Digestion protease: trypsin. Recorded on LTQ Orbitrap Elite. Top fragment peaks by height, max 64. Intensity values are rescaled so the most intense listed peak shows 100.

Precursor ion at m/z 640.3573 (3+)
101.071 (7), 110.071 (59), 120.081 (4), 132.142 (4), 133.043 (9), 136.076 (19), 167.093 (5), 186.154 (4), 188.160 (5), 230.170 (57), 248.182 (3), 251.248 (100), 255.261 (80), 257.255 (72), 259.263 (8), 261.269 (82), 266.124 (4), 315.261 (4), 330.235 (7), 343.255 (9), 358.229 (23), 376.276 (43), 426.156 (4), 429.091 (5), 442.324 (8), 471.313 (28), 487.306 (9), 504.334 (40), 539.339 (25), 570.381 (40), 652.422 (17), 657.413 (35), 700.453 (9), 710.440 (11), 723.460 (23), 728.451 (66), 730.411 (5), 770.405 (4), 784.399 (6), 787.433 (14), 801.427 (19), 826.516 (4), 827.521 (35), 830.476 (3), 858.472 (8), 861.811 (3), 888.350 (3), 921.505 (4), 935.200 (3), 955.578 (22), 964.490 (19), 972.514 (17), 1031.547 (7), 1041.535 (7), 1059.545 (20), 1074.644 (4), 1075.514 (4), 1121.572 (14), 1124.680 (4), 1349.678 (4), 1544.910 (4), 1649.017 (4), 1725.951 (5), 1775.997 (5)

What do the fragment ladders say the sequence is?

The precursor sits at m/z 640.3573 with charge 3+, so the neutral mass is 1918.050 Da.

Reading from the C-terminal end, the y series starts at water plus a proton (19.018):
y1 376.276: +357.258 = K(+229.16)
y2 539.339: +163.063 = Y
y3 652.422: +113.083 = L/I
y4 723.460: +71.038 = A
y? 1349.678: +626.218 = residues not identified by this step
Delta mass, final y ion to intact peptide (MH+): 569.38 = residues not identified by this step

From a start of one proton (1.007), the b ions read from the N-terminal end:
b1 343.255: +342.248 = L/I with the terminal +229.16
b2 442.324: +99.069 = V
b3 570.381: +128.057 = Q
b4 730.411: +160.030 = C(+57.02)
b5 787.433: +57.022 = G
b6 858.472: +71.039 = A
b7 972.514: +114.042 = N
b8 1059.545: +87.031 = S

The complement of y 723.460 lies 137.06 from b 1059.545: H

The matched peptide reads [+229.1629]-IVQC[+57.0215]GANSHAIYK[+229.1629] and has a calculated mass of 1918.050 Da. Note that the steps do not separate L from I.

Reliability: 0.99
Ions assigned: 110.071 immonium H, 230.170 tag ion, 376.276 y(1), 570.381 b(3), 539.339 y(2), 723.460 y(4), 1059.545 b(8), 136.076 immonium Y, 972.514 b(7), 652.422 y(3), 787.433 b(5), 133.043 immonium C(cam), 343.255 b(1), 442.324 b(2), 858.472 b(6), 101.071 immonium Q, 1031.547 a(8), 1041.535 b(8)-H2O, 730.411 b(4), 770.405 b(5)-NH3, 315.261 a(1), 1349.678 y(10), 830.476 a(6)
Likely co-fragmented peptide: [+229.1629]-QIVSAVQYC[+57.0215]HQK[+229.1629], 3+, precursor 640.36. Ions: 471.313 b(2), 504.334 y(2), 657.413 b(4), 728.451 b(5), 801.427 y(4), 827.521 b(6), 955.578 b(7), 964.490 y(5)